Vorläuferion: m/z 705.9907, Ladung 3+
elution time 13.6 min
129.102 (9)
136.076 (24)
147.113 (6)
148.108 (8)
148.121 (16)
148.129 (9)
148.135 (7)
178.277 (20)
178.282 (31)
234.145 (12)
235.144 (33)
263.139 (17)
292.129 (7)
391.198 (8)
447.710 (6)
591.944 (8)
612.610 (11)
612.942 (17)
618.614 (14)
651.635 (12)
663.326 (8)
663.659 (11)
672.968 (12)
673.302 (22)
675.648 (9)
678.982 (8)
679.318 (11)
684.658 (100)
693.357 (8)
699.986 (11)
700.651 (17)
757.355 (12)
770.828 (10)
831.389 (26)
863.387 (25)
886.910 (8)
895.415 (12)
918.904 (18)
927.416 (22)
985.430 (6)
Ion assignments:
mz,ion
129.10,y1-H2O+
136.08,imm Y
147.11,y1+
234.15,y2+
235.14,a2+
263.14,b2+
391.20,b3+
447.71,y8++
618.61,y17+++
672.97,y18+++
673.30,y18+++ iso1
684.66,prec-CH4SO+++
693.36,y7-CH4SO+
699.99,prec-H2O+++
757.36,y7+
770.83,y14++
831.39,y16-CH4SO++
863.39,y16++
895.42,y17-CH4SO++
918.90,y17-NH3++
927.42,y17++
985.43,b18++
Matches: {"VYQGKNEQGM(+15.99)AHAAM(+15.99)AYSK": "90%"}
Molecular formula: C89H138N26O30S2
Monoisotopic mass: 2114.9514 Da
Precursor mass error: -0.5 ppm
Share of listed intensity explained: 65%
Bonds covered: 8 of 18
Stretches of unproven order: G4-K5, N6-A11, A13-Y17

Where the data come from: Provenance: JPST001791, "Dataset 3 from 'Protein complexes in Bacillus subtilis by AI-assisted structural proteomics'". Species: Bacillus subtilis subsp. subtilis str. 168. Sample details: strain: 168; material: cells, soluble proteome; treatment: in-cell crosslinking with DSSO; extract: crosslinked peptides enriched by cation exchange and size exclusion chromatography. Proteins were cut into peptides with trypsin. MS/MS acquired on Orbitrap Fusion Lumos.